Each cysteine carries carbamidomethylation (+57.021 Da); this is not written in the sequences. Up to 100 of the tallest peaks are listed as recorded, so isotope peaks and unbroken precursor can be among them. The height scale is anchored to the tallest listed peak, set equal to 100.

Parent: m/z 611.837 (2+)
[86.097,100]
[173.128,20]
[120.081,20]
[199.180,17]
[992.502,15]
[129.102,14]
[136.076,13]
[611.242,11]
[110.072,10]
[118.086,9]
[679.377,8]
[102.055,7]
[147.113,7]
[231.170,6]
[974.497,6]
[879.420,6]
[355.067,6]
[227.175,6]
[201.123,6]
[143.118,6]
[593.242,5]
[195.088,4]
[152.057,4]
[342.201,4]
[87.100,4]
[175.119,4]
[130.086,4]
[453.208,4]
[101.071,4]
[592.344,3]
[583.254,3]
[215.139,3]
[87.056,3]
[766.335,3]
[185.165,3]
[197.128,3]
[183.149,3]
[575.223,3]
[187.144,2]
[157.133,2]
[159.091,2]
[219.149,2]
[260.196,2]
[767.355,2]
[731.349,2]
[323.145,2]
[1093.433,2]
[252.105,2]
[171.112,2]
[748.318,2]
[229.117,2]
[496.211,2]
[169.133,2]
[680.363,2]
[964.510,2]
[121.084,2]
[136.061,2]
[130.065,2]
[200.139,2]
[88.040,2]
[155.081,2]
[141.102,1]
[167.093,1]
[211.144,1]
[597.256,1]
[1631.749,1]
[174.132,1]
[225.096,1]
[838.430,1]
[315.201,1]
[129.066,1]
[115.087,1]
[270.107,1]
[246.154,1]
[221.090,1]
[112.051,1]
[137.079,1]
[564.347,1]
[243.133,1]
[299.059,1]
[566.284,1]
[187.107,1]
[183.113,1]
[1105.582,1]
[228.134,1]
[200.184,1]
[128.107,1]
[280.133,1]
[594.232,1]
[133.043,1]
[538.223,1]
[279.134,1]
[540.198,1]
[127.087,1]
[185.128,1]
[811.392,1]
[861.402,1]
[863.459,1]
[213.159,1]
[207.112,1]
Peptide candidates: {"LIDLHSPSEIV": "very strong, 99%"}
Modifications: none | Share of listed intensity explained: 49% | Protein: Small ribosomal subunit protein uS10 (Rps20, P60867) | Taxon: Mus musculus | Stretches of unproven order: L4-H5, P7-S8
Marked peaks: {"118.086": "y1+", "231.170": "y2+", "227.175": "b2+", "342.201": "b3+", "592.344": "b5+", "679.377": "b6+", "863.459": "b8+", "992.502": "b9+", "1105.582": "b10+", "213.159": "y2-H2O+", "974.497": "b9-H2O+", "199.180": "a2+", "564.347": "a5+", "964.510": "a9+", "201.123": "int ID-CO", "215.139": "int EI-CO", "225.096": "int HS", "229.117": "int ID", "243.133": "int EI", "453.208": "int DLHS", "86.097": "Imm-L/I", "88.040": "Imm-D", "102.055": "Imm-E", "110.072": "Imm-H", "87.100": "Imm-L/I 13C", "200.184": "a2+ 13C"}

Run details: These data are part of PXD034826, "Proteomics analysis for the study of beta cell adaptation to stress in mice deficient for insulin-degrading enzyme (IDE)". The sample material stems from Mus musculus. Conditions of this sample: strain: NOD; material: pancreatic islets. Cleavage enzyme: trypsin. Acquisition instrument: timsTOF. Charge deconvolution was applied to those fragments whose charge was readable.